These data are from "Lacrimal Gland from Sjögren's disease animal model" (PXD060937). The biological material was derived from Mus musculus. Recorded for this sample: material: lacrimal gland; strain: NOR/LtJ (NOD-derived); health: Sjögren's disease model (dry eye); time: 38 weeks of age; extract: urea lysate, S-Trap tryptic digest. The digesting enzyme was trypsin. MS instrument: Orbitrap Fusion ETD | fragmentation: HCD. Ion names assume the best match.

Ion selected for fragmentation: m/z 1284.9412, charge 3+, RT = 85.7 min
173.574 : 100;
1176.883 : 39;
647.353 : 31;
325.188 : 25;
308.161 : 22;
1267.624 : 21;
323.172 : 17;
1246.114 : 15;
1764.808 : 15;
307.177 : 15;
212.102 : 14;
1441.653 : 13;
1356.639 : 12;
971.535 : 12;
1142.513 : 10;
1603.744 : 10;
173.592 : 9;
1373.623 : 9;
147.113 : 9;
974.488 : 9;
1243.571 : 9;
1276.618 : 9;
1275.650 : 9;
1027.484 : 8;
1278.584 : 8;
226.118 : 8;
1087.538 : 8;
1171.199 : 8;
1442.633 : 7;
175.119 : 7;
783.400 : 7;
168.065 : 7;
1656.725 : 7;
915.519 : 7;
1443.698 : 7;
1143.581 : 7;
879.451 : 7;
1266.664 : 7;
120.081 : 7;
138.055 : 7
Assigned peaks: imm. F (120.08) | y1 (147.11) | b2 (212.10) | internal-PQ (226.12) | b3-H2O (307.18) | b3-NH3 (308.16) | internal-PPQ (323.17) | b3 (325.19) | b6 (647.35) | y6 (783.40) | b9 (971.54) | y8 (1027.48) | y9 (1142.51) | y31 3+ (1176.88) | y10 (1243.57) | y11 (1356.64) | y25 2+ (1441.65) | y28 2+ (1603.74) | y13 (1656.73) | y31 2+ (1764.81)
Candidates, best first:
1. NPLPPQPQVPETPWADEGGSVYHLTDEDFDQFVK [0.90]
PTMs: none | Calculated mass: 3851.7955 Da | Protein's organism: Mus musculus | Residues the ladder does not order: N1-P2, P4-Q6, P7-V9, P10-V21, Y22-H23, E27-D28, F29-V33